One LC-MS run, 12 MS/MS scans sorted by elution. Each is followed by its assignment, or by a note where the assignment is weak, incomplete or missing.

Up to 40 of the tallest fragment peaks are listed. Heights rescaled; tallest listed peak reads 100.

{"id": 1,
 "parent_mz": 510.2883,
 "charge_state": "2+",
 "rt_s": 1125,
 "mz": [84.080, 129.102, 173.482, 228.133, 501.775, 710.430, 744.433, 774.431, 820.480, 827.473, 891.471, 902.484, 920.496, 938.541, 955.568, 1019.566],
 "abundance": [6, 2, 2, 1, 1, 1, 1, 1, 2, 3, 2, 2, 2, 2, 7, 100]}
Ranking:
1. KM[Oxidation]DRVKQV	0.90
Mods: oxidation on M2
Share of listed intensity explained: 87%
Source protein: Influenza virus NS1A-binding protein (IVNS1ABP, Q9Y6Y0)
Labelled peaks: imm(K-NH3) = 84.080; y2-H2O = 228.133; precursor-NH3++ = 501.775; b6-CH4SO = 710.430; y6 = 744.433; b6 = 774.431; y7-CH4SO = 827.473; y7 = 891.471; b7 = 902.484; precursor = 1019.566

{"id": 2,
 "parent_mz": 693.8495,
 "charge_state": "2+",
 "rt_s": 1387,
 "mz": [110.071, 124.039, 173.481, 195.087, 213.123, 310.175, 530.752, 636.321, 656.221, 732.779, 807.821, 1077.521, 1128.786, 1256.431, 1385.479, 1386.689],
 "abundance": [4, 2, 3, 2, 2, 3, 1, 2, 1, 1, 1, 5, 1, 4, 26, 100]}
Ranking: unidentified

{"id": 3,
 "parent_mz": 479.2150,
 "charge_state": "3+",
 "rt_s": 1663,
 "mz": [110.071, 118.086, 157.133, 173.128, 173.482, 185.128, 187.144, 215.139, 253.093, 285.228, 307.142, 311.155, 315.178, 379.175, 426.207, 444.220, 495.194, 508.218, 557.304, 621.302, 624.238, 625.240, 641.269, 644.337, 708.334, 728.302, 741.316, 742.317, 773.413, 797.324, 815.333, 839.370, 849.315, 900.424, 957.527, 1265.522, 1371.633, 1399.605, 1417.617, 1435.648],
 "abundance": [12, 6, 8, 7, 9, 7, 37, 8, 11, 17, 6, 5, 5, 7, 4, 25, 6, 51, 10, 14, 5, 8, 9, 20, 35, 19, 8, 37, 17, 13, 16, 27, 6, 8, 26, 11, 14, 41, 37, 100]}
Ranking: not identified

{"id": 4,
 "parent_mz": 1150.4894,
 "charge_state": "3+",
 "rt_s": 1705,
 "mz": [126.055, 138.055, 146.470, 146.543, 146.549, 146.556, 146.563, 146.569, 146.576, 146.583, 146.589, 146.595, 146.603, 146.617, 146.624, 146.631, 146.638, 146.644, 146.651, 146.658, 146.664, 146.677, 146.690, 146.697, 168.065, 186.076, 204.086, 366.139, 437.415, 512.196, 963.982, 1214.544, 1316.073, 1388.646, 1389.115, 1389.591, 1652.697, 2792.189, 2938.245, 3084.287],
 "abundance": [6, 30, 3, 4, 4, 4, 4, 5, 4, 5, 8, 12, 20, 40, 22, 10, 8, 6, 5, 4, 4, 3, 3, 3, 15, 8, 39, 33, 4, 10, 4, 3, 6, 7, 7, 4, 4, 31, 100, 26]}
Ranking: unknown

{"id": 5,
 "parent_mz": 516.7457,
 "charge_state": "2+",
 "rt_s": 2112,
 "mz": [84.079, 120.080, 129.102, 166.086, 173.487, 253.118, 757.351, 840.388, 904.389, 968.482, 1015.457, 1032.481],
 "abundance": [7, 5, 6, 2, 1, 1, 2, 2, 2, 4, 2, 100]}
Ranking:
1. KM[Oxidation]GGKDFSF	0.90
Mods: oxidation on M2
Share of listed intensity explained: 85%
Source protein: Atlastin-3 (ATL3, Q6DD88)
Labelled peaks: imm(F) = 120.080; y1 = 166.086; y2 = 253.118; y7 = 757.351; y8-CH4SO = 840.388; y8 = 904.389; precursor = 1032.481

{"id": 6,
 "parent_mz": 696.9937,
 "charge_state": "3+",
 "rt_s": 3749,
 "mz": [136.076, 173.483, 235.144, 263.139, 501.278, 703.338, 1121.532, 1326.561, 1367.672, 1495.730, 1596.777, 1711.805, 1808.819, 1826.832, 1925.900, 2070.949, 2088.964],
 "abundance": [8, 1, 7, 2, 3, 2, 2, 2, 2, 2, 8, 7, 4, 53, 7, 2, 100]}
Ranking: unidentified

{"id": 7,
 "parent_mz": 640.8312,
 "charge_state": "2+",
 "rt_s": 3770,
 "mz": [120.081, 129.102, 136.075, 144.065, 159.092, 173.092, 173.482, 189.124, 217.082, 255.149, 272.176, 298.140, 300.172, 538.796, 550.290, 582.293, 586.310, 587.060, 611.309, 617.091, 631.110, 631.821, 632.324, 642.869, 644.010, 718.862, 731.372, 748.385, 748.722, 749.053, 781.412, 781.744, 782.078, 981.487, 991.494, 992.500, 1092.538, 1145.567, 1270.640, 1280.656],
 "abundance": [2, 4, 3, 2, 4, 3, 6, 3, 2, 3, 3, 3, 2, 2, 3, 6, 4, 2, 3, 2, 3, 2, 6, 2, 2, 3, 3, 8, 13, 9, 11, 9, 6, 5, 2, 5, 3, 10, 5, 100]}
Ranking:
1. WLDKSTPYTAV	0.90
Mods: none
Share of listed intensity explained: 58%
Source protein: Protein RER1 (RER1, O15258)
Labelled peaks: imm(Y) = 136.075; imm(W) = 159.092; y2 = 189.124; a2 = 272.176; b2 = 300.172; y5 = 550.290; b10++ = 582.293; precursor-H2O++ = 631.821; precursor-NH3++ = 632.324; b6 = 731.372; y9 = 981.487; b8 = 991.494; b9 = 1092.538; b10-H2O = 1145.567; precursor = 1280.656

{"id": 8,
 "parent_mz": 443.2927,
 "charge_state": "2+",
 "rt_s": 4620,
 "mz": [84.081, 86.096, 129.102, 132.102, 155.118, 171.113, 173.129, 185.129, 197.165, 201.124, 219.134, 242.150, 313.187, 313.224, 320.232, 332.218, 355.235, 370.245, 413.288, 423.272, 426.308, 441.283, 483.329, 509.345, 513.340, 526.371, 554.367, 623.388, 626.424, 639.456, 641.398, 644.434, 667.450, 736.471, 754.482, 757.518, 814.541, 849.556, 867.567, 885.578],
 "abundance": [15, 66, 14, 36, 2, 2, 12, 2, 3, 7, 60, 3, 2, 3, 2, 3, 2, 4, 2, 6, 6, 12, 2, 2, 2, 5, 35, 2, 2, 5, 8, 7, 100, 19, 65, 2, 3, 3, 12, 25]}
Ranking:
1. AGIKALISL	0.98
Mods: none
Share of listed intensity explained: 88%
Source protein: Leptin receptor overlapping transcript-like 1 (LEPROTL1, O95214)
Labelled peaks: imm(K-NH3) = 84.081; imm(L/I) = 86.096; y1 = 132.102; int. GI = 171.113; int. AL = 185.129; y2-H2O = 201.124; y2 = 219.134; b3 = 242.150; int. IKA = 313.224; y3 = 332.218; b4 = 370.245; a5 = 413.288; b5-H2O = 423.272; int. IKAL = 426.308; b5 = 441.283; a6 = 526.371; b6 = 554.367; y6-H2O = 626.424; a7 = 639.456; y6 = 644.434; b7 = 667.450; b8-H2O = 736.471; b8 = 754.482; y7 = 757.518; y8 = 814.541; precursor = 885.578

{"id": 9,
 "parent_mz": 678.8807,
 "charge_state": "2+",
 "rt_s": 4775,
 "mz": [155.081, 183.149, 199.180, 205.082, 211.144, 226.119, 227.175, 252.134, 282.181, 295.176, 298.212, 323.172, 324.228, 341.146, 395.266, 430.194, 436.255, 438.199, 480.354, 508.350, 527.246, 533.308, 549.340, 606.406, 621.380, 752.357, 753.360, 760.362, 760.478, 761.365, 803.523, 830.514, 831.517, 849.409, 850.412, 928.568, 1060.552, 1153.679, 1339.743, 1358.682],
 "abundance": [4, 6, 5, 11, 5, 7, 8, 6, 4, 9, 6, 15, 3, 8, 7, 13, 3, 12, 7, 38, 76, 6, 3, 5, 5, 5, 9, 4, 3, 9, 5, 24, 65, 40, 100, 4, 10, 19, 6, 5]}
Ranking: no peptide assigned

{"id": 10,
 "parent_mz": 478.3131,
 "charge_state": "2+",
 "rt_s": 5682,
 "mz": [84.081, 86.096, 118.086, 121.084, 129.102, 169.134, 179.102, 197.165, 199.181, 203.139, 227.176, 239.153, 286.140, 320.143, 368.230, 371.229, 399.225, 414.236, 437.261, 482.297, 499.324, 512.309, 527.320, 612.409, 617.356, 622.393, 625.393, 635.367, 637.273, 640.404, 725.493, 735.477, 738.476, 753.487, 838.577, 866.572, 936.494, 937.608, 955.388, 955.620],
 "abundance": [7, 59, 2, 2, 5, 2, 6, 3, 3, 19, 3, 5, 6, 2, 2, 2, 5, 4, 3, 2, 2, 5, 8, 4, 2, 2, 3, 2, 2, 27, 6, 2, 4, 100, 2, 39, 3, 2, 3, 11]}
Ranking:
1. KLGDLLLLA	0.95
Mods: none
Share of listed intensity explained: 83%
Source protein: Proline-rich protein 5-like (PRR5L, Q6MZQ0)
Labelled peaks: imm(K-NH3) = 84.081; imm(L/I) = 86.096; int. LL-CO = 199.181; y2 = 203.139; int. LL = 227.176; int. LGD = 286.140; int. LGDL = 399.225; b4 = 414.236; a5 = 499.324; b5 = 527.320; a6 = 612.409; b6-H2O = 622.393; b6 = 640.404; a7 = 725.493; b7-H2O = 735.477; b7 = 753.487; a8 = 838.577; b8 = 866.572; precursor = 955.620

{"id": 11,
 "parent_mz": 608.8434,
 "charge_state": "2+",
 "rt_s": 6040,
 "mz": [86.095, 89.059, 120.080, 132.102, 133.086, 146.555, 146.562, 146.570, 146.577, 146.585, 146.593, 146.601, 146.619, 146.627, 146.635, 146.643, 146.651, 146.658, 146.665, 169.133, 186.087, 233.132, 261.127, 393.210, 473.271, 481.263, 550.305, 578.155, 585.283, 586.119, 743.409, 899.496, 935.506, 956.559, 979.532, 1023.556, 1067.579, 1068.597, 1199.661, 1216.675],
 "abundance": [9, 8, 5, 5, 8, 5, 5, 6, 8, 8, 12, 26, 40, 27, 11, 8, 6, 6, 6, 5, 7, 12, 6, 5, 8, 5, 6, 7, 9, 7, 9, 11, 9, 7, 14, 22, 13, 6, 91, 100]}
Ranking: no peptide assigned

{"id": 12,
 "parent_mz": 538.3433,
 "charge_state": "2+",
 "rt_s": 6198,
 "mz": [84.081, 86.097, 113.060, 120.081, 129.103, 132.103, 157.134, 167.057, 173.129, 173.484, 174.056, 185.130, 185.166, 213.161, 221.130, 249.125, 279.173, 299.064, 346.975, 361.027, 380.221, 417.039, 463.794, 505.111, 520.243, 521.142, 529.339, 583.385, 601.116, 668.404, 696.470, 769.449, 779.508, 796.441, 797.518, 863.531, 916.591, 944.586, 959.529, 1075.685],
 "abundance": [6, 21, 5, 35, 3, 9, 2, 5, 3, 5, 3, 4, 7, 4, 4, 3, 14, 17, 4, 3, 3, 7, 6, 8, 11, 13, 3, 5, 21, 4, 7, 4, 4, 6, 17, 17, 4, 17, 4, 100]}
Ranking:
1. LVIVSALTFI	0.90
Mods: none
Share of listed intensity explained: 64%
Source protein: Receptor-type tyrosine-protein phosphatase zeta (PTPRZ1, P23471)
Labelled peaks: imm(L/I) = 86.097; imm(F) = 120.081; y1 = 132.103; a2 = 185.166; b2 = 213.161; y2 = 279.173; y3 = 380.221; precursor-H2O++ = 529.339; b6 = 583.385; b7 = 696.470; b8-H2O = 779.508; b8 = 797.518; y8 = 863.531; a9 = 916.591; b9 = 944.586; precursor = 1075.685

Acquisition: The specimen is from Homo sapiens. Recorded for this sample: run type: fraction series; strain: SK-N-MC expressing HLA-A*02:01; material: cells; health: Ewing sarcoma; treatment: untreated; extract: HLA class I peptides (bb7.2 immunoprecipitation); fraction: 10. Which protease was used? None; the peptides were measured undigested. The mass spectrometer used for acquisition was Orbitrap Fusion.